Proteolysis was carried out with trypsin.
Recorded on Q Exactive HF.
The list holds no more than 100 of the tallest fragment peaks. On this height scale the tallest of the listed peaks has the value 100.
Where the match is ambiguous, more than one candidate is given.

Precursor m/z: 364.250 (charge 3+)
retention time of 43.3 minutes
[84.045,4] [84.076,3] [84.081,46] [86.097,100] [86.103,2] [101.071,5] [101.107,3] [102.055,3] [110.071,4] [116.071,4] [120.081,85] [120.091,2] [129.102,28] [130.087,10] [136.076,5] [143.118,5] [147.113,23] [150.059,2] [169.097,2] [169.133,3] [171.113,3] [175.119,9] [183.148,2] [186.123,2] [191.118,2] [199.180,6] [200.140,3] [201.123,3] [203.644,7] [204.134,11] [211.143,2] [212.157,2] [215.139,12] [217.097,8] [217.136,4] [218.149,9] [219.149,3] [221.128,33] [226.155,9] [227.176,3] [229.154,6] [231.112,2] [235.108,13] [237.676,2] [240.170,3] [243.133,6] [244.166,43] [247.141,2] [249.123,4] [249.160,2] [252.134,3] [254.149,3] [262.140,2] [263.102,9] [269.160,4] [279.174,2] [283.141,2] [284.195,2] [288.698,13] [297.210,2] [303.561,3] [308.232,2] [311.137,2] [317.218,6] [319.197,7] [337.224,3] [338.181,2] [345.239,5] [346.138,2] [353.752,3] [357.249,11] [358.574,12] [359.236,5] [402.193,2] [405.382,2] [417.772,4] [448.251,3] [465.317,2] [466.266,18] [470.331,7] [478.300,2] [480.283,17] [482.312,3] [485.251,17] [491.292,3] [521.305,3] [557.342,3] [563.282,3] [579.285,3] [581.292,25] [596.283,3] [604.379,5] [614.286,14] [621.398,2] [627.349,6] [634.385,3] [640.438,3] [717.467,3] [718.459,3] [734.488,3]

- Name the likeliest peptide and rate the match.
  KKPPGLLLPK (0.99)

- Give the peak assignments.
  y1 = 147.113; y2 = 244.166; y3 = 357.249; y4 = 470.331; y6 = 640.438; y8(2+) = 417.772; b2(2+) = 129.102; b4(2+) = 226.155; b6 = 621.398; b7 = 734.488; y1-NH3 = 130.087; b2-NH3 = 240.170; b3-NH3 = 337.224; b5-NH3 = 491.292; b6-NH3 = 604.379; b7-NH3 = 717.467; b7-NH3(2+) = 359.236; a1 = 101.107; prec-NH3(3+) = 358.574; internal PPG = 252.134; internal GLL = 284.195; internal PPGLL = 478.300; imm(K-NH3) = 84.081; imm(L/I) = 86.097